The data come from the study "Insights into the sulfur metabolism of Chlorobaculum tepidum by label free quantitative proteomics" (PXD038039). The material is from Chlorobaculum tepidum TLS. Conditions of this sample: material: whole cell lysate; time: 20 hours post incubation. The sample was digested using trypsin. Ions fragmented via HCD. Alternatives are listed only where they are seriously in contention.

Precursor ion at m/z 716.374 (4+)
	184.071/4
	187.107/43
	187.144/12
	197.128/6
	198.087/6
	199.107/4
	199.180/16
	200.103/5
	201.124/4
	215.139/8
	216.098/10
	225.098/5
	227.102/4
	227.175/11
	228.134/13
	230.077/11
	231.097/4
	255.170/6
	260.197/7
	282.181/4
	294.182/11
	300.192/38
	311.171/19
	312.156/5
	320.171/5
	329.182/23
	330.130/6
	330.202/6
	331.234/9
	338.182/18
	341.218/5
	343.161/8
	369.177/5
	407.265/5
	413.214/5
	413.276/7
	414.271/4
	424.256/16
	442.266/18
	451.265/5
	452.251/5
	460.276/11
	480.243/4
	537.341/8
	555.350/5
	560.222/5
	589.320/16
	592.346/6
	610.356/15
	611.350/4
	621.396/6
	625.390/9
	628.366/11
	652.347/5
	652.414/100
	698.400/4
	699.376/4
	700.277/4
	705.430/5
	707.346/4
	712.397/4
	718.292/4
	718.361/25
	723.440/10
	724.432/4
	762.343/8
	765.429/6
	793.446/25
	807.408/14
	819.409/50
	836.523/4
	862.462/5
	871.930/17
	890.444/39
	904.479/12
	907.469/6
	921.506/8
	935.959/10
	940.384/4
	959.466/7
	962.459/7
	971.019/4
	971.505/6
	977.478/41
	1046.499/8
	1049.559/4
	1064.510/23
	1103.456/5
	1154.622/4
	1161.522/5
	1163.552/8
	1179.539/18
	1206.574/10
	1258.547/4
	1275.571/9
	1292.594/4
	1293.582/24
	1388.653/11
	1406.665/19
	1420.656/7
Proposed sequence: ISHLSNLTMRPFTDEAGAQGDTLIFK
Confidence: probable, 90%
Chemical formula: C126H200N34O40S; Calculated mass: 2861.4382 Da; Matched intensity: 24%; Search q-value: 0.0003; Protein: DegT/DnrJ/EryC1/StrS family protein (CT1151, Q8KDA3); Observed mass: 2861.467 Da; Order taken from the database: I1-S2, S5-N6, T8-F12, T13-D14, G20-D21, T22-L23, F25-K26
Fragment ions:
int(AGA) 200.103
b2 201.124
y2 294.182
int(NLT-H2O) 311.171
b3-H2O 320.171
int(NLT) 329.182
b3 338.182
y3 407.265
b4 451.265
y8-H2O 2+ 452.251
y5 621.396
b6 652.347
b12 2+ 699.376
b7 765.429
y7 793.446
b14 2+ 807.408
b23 3+ 819.409
b15 2+ 871.930
y8-NH3 904.479
y8 921.506
b17 2+ 935.959
y10 1049.559
b22-NH3 2+ 1163.552